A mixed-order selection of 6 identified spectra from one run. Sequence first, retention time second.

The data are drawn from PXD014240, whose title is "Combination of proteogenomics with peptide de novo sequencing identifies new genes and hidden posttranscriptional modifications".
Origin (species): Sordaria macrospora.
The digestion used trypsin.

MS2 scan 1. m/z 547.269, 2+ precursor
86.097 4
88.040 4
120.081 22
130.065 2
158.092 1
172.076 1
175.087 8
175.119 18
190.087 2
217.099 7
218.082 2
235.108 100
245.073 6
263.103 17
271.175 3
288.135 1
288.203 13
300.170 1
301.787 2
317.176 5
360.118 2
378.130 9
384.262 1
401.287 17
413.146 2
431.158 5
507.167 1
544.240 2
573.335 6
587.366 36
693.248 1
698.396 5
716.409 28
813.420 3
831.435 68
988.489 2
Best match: DFDEWILR [high, 99%]
Assignments:
imm(L/I) 86.097
a1 88.040
imm(F) 120.081
y1-NH3 158.092
y1 175.119
a2 235.108
b2 263.103
y2-NH3 271.175
y2 288.203
WI internal 300.170
b3-H2O 360.118
b3 378.130
y3-NH3 384.262
y3 401.287
DEW-H2O internal 413.146
DEW internal 431.158
b4 507.167
DEWI internal 544.240
y4 587.366
b5 693.248
y5-H2O 698.396
y5 716.409
y6-H2O 813.420
y6 831.435
Retention time: 76.7 min

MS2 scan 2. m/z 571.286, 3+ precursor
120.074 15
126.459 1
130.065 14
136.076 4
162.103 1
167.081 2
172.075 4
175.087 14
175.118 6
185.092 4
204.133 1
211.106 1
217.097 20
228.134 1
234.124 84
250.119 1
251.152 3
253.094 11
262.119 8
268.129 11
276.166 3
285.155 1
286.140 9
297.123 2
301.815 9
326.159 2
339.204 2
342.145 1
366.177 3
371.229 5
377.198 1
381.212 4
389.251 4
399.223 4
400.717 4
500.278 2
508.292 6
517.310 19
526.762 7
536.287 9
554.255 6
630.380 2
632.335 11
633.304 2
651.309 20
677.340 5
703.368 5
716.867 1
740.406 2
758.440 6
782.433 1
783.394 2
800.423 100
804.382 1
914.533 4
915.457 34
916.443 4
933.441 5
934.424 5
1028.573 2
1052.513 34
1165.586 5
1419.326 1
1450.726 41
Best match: NFPSTLHDPADQLTR [high, 99%]
Assignments:
PS-H2O internal 167.081
y1 175.118
PS internal 185.092
a2 234.124
LH internal 251.152
HD internal 253.094
b2 262.119
PST-H2O internal 268.129
y2 276.166
PST internal 286.140
b3-NH3 342.145
LHD internal 366.177
y3 389.251
PSTL internal 399.223
y7^2+ 400.717
y4-NH3 500.278
y4 517.310
y9^2+ 526.762
y5 632.335
PSTLHD internal 651.309
y12^2+ 677.340
y6 703.368
y13-H2O^2+ 716.867
y7-NH3 783.394
y7 800.423
y8 915.457
y9 1052.513
y10 1165.586
y13 1450.726
Retention time: 42.3 min

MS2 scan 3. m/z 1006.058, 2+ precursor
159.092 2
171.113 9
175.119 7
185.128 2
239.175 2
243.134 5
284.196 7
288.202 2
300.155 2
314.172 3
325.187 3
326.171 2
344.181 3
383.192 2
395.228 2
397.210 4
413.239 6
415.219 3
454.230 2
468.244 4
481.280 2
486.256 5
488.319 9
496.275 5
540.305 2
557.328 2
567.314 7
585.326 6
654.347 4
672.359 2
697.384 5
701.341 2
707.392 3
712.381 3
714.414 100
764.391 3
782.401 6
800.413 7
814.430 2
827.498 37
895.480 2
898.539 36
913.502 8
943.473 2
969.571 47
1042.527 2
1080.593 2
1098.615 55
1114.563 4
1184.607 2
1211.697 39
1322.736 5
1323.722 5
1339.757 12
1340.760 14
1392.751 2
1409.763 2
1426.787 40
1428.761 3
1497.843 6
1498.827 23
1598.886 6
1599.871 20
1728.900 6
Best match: VALETASQLEAALPESLLR [high, 99%]
Assignments:
b2 171.113
y1 175.119
AL internal 185.128
LE internal 243.134
b3 284.196
y2 288.202
ALE internal 314.172
LET-H2O internal 326.171
LET internal 344.181
b4-H2O 395.228
b4 413.239
ALET internal 415.219
y4 488.319
b5-H2O 496.275
PESLL internal 540.305
a6 557.328
b6-H2O 567.314
b6 585.326
b7-H2O 654.347
b7 672.359
y6-NH3 697.384
y6 714.414
b8-H2O 782.401
b8 800.413
y7 827.498
b9-H2O 895.480
y8 898.539
b9 913.502
y9 969.571
y10-H2O 1080.593
y10 1098.615
b12 1184.607
y11 1211.697
y12-NH3 1322.736
y12 1339.757
y12 13C 1340.760
y13-NH3 1409.763
y13 1426.787
y15 1598.886
Retention time: 86.9 min

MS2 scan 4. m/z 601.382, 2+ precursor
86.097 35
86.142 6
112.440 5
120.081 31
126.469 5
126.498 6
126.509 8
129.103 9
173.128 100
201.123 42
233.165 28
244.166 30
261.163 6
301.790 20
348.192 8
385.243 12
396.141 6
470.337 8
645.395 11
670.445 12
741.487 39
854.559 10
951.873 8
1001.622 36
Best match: TVFIASLLLPK [high, 99%]
Assignments:
imm(L/I) 86.097
imm(F) 120.081
y1-H2O 129.103
a2 173.128
b2 201.123
y2 244.166
b3 348.192
IASL internal 385.243
y4 470.337
y6 670.445
y7 741.487
y8 854.559
y9 1001.622
Retention time: 92.8 min

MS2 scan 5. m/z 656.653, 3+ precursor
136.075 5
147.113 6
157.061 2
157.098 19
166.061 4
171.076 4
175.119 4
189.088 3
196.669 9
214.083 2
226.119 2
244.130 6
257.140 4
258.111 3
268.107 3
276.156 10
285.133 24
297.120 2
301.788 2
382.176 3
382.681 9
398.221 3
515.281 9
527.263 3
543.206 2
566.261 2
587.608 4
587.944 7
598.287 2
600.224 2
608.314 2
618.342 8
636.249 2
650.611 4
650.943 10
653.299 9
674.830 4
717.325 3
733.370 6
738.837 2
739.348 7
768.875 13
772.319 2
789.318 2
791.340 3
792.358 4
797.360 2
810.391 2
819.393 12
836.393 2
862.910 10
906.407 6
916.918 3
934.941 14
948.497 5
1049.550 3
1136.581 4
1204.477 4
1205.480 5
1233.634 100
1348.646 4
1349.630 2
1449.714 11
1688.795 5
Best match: VGSSTSTDPSTSKDTQIEK [high, 99%]
Assignments:
y1 147.113
b2 157.098
ST-H2O internal 171.076
ST internal 189.088
b3-H2O 226.119
b3 244.130
y2 276.156
y11-H2O^2+ 608.314
y5 618.342
y12^2+ 674.830
b15-H2O^2+ 717.325
y6 733.370
y14^2+ 768.875
y15-H2O^2+ 810.391
y15^2+ 819.393
y16^2+ 862.910
y18^2+ 934.941
y8 948.497
y9 1049.550
y10 1136.581
y11 1233.634
y12 1348.646
y13 1449.714
Retention time: 9.4 min

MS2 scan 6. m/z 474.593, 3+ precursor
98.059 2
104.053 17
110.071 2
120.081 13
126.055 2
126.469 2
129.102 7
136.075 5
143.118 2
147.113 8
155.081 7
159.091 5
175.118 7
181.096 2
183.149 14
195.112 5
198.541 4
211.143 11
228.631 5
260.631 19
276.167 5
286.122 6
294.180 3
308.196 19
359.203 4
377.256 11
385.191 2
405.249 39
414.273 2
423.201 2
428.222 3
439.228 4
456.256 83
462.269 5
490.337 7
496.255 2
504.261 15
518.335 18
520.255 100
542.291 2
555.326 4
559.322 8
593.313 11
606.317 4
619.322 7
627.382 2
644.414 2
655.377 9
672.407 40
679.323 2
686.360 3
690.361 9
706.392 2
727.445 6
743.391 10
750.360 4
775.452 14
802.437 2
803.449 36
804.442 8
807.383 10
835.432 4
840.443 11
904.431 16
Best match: LPPPIPGMVPM[Oxidation]TR [fairly high, 95%]
Assignments:
imm(M) 104.053
PG internal 155.081
y1 175.118
a2 183.149
PP internal 195.112
b2 211.143
y4-CH4SO^2+ 228.631
y4^2+ 260.631
y2 276.167
PGM internal 286.122
b3 308.196
y3-CH4SO 359.203
a4 377.256
PGMV internal 385.191
b4 405.249
y3 423.201
y4-CH4SO 456.256
PPIPG internal 462.269
a5 490.337
PIPGM internal 496.255
b5 518.335
y4 520.255
y5-CH4SO 555.326
PPPIPG internal 559.322
PPIPGM internal 593.313
y11^2+ 606.317
y5 619.322
a7 644.414
b7 672.407
y6-CH4SO 686.360
y6 750.360
a8 775.452
b8 803.449
y7 807.383
y8-CH4SO 840.443
y8 904.431
Retention time: 61.6 min